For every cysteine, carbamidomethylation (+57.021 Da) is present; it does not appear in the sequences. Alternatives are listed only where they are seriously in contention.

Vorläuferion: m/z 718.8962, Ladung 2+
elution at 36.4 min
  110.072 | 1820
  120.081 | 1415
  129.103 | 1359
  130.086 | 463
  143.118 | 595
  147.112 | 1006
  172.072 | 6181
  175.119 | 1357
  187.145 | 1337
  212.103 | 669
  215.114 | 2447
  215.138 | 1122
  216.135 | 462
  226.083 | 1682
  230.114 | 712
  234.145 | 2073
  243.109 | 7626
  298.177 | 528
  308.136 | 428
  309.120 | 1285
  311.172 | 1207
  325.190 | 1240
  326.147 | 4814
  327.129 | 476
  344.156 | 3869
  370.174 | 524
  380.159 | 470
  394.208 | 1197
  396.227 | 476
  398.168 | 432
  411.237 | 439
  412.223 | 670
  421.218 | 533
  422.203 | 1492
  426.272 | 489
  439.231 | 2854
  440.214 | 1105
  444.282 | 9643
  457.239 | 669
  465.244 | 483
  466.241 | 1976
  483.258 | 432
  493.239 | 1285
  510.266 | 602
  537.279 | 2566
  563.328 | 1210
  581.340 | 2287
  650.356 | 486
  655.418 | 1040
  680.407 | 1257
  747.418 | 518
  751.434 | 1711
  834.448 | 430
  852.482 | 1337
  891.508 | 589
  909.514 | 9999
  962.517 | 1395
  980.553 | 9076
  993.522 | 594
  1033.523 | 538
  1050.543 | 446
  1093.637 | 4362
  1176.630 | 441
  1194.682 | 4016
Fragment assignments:
147.112,y1
234.145,y2
444.282,y4
581.340,y5
680.407,y6
852.482,y8
909.514,y9
980.553,y10
1093.637,y11
1194.682,y12
172.072,b2
243.109,b3
344.156,b4
457.239,b5
993.522,b11
129.103,y1-H2O
130.086,y1-NH3
216.135,y2-H2O
426.272,y4-H2O
563.328,y5-H2O
891.508,y9-H2O
226.083,b3-NH3
326.147,b4-H2O
327.129,b4-NH3
439.231,b5-H2O
440.214,b5-NH3
510.266,b6-H2O
215.114,a3
187.145,internal TL-CO
212.103,internal GAT-H2O
215.138,internal TL
230.114,internal GAT
298.177,internal PLS
110.072,H immonium
Candidate: NGATLAGTAVHPLSK
Certainty: very strong, 99%
Chemical formula: C62H105N19O20; Intensity explained: 76%; Cleavages seen: 11 of 14; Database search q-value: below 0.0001; From protein: Amino acid/amide ABC transporter substrate-binding protein, HAAT family (Pden_3957, A1B929); Protein positions: 208-222; Species: Paracoccus denitrificans; Order taken from the database: N1-G2, T8-A9, P12-L13

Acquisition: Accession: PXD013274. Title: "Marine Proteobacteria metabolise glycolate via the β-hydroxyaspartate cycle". Species sampled: Paracoccus denitrificans PD1222. Sample conditions: strain: PD1222; material: cells; time: mid-exponential phase; extract: SDS lysate, tryptic peptides (SP3). The sample was digested using trypsin. The instrument used was Q Exactive.